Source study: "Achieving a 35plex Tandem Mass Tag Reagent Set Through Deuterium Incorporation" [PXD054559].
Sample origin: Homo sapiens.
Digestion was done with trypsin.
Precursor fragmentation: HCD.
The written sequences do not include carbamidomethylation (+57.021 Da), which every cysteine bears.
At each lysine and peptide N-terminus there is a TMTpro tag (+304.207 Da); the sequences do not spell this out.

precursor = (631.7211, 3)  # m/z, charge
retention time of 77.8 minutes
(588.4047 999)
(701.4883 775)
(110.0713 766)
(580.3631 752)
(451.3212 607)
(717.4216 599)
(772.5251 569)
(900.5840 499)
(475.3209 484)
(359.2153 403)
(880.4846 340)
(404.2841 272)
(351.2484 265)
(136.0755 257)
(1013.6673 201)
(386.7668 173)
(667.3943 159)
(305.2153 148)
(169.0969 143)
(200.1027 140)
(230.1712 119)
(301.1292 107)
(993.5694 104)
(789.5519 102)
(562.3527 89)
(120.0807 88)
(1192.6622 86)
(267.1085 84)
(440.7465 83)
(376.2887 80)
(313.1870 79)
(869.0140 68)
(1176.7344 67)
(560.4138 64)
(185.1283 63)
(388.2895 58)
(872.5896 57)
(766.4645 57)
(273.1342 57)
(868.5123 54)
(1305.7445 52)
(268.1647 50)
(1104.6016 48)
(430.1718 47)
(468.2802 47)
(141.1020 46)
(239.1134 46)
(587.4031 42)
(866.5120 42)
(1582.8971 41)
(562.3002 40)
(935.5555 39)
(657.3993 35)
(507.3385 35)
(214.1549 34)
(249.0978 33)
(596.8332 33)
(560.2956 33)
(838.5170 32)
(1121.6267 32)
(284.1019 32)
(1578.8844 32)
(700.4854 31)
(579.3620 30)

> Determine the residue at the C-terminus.
Lysine, symbol K.

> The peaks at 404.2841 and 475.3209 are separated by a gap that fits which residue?
With a residue mass of 71.0371, alanine (A) matches the gap of 71.0368.

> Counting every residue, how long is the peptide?
The peptide is 11 residues long.

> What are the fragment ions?
m/z 451.32: y1
m/z 580.36: y2
m/z 717.42: y3
m/z 359.22: y3++
m/z 880.48: y4
m/z 440.75: y4++
m/z 993.57: y5
m/z 1121.63: y6
m/z 1192.66: y7
m/z 596.83: y7++
m/z 1305.74: y8
m/z 404.28: b1
m/z 475.32: b2
m/z 588.40: b3
m/z 701.49: b4
m/z 772.53: b5
m/z 900.58: b6
m/z 1013.67: b7
m/z 1176.73: b8
m/z 657.40: b9++
m/z 562.35: y2-H2O
m/z 1104.60: y6-NH3
m/z 376.29: a1
m/z 560.41: a3
m/z 872.59: a6
m/z 185.13: internal AI
m/z 200.10: internal AQ
m/z 239.11: internal HE-CO
m/z 249.10: internal HE-H2O
m/z 267.11: internal HE
m/z 273.13: internal YH-CO
m/z 301.13: internal YH
m/z 313.19: internal LAQ
m/z 430.17: internal YHE
m/z 110.07: immonium H
m/z 136.08: immonium Y
m/z 305.22: whole tag

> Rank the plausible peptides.
VAILAQLYHEK (confidence 0.99)